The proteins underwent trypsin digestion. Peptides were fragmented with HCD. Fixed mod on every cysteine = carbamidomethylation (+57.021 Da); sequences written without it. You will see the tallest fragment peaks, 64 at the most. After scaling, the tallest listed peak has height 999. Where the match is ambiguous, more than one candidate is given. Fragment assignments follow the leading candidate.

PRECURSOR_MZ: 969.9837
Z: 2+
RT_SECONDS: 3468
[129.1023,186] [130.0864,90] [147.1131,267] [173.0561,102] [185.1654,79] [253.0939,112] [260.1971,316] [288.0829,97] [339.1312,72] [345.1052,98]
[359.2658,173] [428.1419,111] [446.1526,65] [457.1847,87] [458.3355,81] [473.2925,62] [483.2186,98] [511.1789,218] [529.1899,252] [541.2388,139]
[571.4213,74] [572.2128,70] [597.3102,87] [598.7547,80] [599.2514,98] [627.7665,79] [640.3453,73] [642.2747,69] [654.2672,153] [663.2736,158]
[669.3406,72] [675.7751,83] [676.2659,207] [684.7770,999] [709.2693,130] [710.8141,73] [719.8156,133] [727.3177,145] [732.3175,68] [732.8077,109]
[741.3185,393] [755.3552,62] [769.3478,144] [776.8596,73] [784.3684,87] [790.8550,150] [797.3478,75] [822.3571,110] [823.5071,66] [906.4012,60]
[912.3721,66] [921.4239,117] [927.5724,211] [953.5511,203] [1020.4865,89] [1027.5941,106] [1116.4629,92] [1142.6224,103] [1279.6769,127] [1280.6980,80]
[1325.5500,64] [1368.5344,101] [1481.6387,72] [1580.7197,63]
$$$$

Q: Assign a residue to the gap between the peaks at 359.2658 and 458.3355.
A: The gap equals 99.0697 and corresponds to valine (V), which has a residue mass of 99.0684.

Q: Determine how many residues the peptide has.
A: The peptide has 17 residues.

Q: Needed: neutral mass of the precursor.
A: 1937.953 Da, i.e. (m/z − 1.00728) × 2.

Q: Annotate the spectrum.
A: 147.1131 (y1 +K) | 260.1971 (y2 +L) | 359.2658 (y3 +V) | 458.3355 (y4 +V) | 571.4213 (y5 +L) | 823.5071 (y7 +HD) | 1027.5941 (y9 +GF) | 1142.6224 (y10 +D) | 1279.6769 (y11 +H) | 640.3453 (y11^2+) | 173.0561 (b1 +(+43.01)-E) | 288.0829 (b2 +D) | 345.1052 (b3 +G) | 446.1526 (b4 +T) | 797.3478 (b7 +TLH) | 912.3721 (b8 +D) | 1116.4629 (b10 +GF) | 684.7770 (b12^2+ +HD) | 1481.6387 (b13 +L) | 741.3185 (b13^2+) | 790.8550 (b14^2+ +V) | 129.1023 (y1-H2O) | 130.0864 (y1-NH3) | 953.5511 (y8-NH3) | 428.1419 (b4-H2O) | 529.1899 (b5-H2O) | 642.2747 (b6-H2O) | 675.7751 (b12-H2O^2+) | 732.3175 (b13-H2O^2+) | 769.3478 (a7) | 253.0939 (internal HD) | 457.1847 (internal HDGF)

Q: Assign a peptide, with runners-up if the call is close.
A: (+43.01)-EDGTTLHDGFHDLVVLK
Estimated probability: 0.99
Close rivals: -

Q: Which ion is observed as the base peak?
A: The annotation at m/z 684.7770 is b12^2+, which stands for the first 12 residues (EDGTTLHDGFHD), charge 2+.

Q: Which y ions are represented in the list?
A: y1, y2, y3, y4, y5, y7, y9, y10 and y11.